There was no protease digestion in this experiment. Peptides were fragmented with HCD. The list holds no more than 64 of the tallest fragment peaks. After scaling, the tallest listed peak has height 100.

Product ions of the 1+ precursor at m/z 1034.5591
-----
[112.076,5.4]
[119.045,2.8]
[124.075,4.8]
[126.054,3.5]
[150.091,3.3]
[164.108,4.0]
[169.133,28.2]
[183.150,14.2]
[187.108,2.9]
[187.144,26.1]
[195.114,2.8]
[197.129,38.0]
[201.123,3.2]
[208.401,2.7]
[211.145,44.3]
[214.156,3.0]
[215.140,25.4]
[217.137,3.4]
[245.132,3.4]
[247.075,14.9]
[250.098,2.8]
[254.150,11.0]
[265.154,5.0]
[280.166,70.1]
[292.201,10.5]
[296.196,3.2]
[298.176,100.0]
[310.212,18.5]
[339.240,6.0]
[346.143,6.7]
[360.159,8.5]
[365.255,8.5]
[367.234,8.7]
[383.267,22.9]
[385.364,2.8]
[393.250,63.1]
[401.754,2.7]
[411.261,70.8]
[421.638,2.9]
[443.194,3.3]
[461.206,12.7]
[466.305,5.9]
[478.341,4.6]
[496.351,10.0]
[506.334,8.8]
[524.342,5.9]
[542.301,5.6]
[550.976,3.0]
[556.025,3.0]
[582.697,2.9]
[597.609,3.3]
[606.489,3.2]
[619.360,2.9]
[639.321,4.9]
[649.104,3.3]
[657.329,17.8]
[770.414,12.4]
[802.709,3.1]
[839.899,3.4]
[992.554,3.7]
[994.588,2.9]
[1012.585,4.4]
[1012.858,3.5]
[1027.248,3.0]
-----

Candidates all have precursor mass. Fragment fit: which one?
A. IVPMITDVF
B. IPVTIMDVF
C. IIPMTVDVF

Answer: B

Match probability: 0.98
Interpreted peaks:
mz,ion
265.154,y2
211.145,b2
310.212,b3
411.261,b4
524.342,b5
770.414,b7
393.250,b4-H2O
506.334,b5-H2O
183.150,a2
383.267,a4
496.351,a5
280.166,internal PVT-H2O
298.176,internal PVT
346.143,internal MDV
360.159,internal IMD
461.206,internal TIMD
542.301,internal PVTIM
657.329,internal PVTIMD